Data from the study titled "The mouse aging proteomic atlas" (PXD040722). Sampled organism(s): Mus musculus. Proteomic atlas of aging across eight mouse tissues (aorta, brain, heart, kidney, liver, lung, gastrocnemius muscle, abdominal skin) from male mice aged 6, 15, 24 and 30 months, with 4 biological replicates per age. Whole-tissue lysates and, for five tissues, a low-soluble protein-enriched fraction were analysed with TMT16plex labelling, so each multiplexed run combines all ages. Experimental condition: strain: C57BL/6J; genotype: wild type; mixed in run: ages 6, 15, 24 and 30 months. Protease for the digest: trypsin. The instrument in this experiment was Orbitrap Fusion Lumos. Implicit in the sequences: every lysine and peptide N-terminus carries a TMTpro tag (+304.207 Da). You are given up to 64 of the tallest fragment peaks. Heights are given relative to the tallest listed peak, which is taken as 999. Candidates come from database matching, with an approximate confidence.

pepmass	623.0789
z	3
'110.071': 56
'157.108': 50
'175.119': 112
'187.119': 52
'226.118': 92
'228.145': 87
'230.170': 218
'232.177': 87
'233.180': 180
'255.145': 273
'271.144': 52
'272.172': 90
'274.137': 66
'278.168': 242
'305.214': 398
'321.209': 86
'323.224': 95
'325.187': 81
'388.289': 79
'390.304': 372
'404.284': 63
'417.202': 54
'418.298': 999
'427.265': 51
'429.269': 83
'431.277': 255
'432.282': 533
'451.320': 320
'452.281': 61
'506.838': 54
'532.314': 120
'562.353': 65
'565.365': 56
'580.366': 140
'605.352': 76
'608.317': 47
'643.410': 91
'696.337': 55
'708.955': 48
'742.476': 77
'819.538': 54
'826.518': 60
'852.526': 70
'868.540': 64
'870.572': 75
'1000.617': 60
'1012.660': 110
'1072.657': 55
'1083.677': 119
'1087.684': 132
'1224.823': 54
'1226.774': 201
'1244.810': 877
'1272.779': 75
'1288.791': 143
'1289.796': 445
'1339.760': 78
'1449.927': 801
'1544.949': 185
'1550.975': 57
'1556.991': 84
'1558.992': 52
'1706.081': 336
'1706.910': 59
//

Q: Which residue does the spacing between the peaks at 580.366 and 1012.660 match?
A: Gap of 432.294 observed, consistent with residue mass 432.302 for lysine (K) with a TMTpro tag.

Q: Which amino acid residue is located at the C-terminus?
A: Lysine, K.

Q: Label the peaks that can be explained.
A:
ion	m/z
whole tag	305.214
internal PQV	325.187
a1+	390.304
b1+	418.298
y1+	451.320
y3++	506.838
y2-H2O+	562.353
y2+	580.366
b3+	643.410
b7++	708.955
b4+	742.476
internal PQVIK	870.572
y3+	1012.660
y5+	1224.823
y7+	1449.927

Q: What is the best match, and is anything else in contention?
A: LPQVIKEK (confident, 99%)

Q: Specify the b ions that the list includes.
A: b1, b3, b4 and b7.

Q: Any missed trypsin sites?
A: The number of missed sites is 1: after K6.

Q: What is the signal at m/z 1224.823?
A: You are looking at y5+ at m/z 1224.823, which corresponds to the last 5 residues (VIKEK), charge 1+.